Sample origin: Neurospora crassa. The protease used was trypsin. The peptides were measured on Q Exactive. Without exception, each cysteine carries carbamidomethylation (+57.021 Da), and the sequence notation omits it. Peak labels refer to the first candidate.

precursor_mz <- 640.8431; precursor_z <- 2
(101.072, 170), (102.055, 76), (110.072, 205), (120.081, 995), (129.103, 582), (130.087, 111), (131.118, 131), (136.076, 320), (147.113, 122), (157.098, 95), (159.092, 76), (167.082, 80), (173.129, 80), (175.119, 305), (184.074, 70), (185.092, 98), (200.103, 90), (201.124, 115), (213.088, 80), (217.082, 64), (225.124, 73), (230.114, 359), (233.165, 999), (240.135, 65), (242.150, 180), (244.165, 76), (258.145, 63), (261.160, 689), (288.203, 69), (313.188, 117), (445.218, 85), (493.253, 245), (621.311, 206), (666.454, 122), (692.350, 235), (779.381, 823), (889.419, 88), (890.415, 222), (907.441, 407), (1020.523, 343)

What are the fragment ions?
y1 +R 175.119, y4 +GNF 493.253, y5 +Q 621.311, y6 +A 692.350, y7 +S 779.381, y8 +Q 907.441, y9 +L 1020.523, b2 +LF 261.160, y8-NH3 890.415, y8-H2O 2+ 445.218, a2 233.165, internal-AQ 200.103, internal-LQ 242.150, imm Q 101.072, imm F 120.081

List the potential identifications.
LFLQSAQGNFR
Match probability: 0.99

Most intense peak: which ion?
You are looking at a2 at m/z 233.165, which corresponds to the first 2 residues (LF), charge 1+, minus CO.

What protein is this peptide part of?
Pentatricopeptide repeat protein (NCU07871, Q7SBT8), residues 549 to 559.

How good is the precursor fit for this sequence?
Taking 640.8409 as the calculated m/z, the error equals +3.4 ppm.